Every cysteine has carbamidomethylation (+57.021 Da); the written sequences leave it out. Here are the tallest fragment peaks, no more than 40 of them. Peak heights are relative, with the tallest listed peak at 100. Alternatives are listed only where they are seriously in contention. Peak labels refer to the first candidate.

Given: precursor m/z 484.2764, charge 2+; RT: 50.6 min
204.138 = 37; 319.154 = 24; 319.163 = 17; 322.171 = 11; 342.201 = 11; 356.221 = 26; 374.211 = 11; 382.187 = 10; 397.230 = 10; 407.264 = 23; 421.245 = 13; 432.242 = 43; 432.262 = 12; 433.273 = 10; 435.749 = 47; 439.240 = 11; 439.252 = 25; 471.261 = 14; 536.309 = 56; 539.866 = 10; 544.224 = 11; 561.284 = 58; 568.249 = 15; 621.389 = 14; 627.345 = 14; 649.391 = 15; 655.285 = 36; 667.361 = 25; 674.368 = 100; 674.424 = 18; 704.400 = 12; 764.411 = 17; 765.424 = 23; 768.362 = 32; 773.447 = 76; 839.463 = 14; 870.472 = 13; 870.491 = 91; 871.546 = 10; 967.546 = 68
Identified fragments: 204.138 = y2+, 319.163 = y3+, 342.201 = internal-VLE, 407.264 = b4+, 432.242 = y4+, 435.749 = y8++, 439.252 = internal-PVLE, 536.309 = b5+, 561.284 = y5+, 649.391 = b6+, 667.361 = internal-PVLELD, 674.368 = y6+, 764.411 = b7+, 773.447 = y7+, 870.491 = y8+, 967.546 = p+
Proposed sequence: PPVLELDGK
Match probability: 0.99
Other possibilities: nothing close
Cleavages seen: 7 of 8
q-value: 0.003
Peptide ends: one end was not made by the enzyme
Residues the ladder does not order: G8-K9

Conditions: Proteins were subjected to digestion with trypsin. Run on timsTOF Pro.